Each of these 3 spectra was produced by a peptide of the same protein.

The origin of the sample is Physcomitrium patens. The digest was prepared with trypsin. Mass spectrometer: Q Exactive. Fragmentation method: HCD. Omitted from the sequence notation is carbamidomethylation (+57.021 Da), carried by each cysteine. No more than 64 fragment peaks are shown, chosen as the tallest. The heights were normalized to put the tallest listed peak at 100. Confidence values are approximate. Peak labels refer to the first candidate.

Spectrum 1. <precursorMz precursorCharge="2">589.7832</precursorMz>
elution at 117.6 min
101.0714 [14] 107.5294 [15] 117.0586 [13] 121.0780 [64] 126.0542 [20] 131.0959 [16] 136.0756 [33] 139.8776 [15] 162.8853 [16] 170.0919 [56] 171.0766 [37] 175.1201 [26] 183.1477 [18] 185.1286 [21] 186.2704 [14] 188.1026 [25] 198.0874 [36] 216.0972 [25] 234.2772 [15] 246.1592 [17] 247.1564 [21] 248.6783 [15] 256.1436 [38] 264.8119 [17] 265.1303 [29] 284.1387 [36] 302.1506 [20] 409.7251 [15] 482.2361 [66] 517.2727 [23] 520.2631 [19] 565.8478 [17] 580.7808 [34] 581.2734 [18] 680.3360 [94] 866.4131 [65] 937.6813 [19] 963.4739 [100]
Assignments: 175.1201 y(1) +R, 517.2727 y(4) +DNL, 680.3360 y(5) +Y, 866.4131 y(6) +W, 963.4739 y(7) +P, 482.2361 y(7)(2+), 216.0972 b(2) +QS, 198.0874 b(2)-H2O, 101.0714 a(1), 188.1026 a(2), 580.7808 precursor-H2O(2+), 581.2734 precursor-NH3(2+), 256.1436 int(PW-CO), 284.1387 int(PW), 136.0756 Imm-Y
Best candidate: QSPWYDNLR - secure, 99%

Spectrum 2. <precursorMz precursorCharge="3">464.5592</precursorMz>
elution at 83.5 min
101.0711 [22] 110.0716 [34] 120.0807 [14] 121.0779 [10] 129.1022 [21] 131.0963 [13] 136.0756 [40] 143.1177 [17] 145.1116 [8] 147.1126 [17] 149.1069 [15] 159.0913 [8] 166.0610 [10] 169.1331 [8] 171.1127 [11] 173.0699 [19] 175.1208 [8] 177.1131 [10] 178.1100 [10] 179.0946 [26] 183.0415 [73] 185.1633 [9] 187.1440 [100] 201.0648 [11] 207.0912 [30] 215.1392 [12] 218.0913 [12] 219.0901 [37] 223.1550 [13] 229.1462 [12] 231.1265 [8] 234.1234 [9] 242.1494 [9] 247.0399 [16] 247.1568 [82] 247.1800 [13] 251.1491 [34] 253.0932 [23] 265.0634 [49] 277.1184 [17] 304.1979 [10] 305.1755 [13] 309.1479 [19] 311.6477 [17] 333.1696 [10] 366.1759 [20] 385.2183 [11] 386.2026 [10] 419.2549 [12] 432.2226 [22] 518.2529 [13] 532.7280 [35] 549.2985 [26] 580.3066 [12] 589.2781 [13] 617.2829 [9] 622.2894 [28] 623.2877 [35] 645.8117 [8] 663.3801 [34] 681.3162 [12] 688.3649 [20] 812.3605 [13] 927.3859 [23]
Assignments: 147.1126 y(1) +K, 518.2529 y(4) +DQQ, 681.3162 y(5) +Y, 812.3605 y(6) +M, 927.3859 y(7) +D, 532.7280 y(8)(2+) +H, 589.2781 y(9)(2+) +L, 645.8117 y(10)(2+) +L, 215.1392 b(2) +TL, 580.3066 b(5) +LHD, 623.2877 b(10)(2+), 129.1022 y(1)-H2O, 385.2183 y(3)-H2O, 386.2026 y(3)-NH3, 187.1440 a(2), 366.1759 int(LHD), 101.0711 Imm-Q, 110.0716 Imm-H, 136.0756 Imm-Y
Best candidate: TLLHDMYDQQK - secure, 99%

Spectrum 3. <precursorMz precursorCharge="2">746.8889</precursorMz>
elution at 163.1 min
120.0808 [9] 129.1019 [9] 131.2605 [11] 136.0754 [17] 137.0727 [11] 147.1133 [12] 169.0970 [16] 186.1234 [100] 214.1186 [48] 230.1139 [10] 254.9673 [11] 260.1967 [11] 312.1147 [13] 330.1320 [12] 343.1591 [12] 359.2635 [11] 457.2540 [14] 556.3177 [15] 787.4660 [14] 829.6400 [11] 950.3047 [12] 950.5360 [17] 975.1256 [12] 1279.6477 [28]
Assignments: 147.1133 y(1) +K, 260.1967 y(2) +I, 359.2635 y(3) +V, 787.4660 y(6) +WEL, 950.5360 y(7) +Y, 1279.6477 y(10) +EEA, 214.1186 b(2) +NV, 343.1591 b(3) +E, 129.1019 y(1)-H2O, 186.1234 a(2), 136.0754 Imm-Y
Best candidate: NVEEAYWELVIK - secure, 99%

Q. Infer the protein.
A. Uncharacterized protein (LOC112277892, A9T3H9).

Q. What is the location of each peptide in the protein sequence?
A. TLLHDMYDQQK (77-87), QSPWYDNLR (88-96), NVEEAYWELVIK (143-154).

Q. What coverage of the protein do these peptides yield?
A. The coverage comes to 32 of 438 residues, or 7%.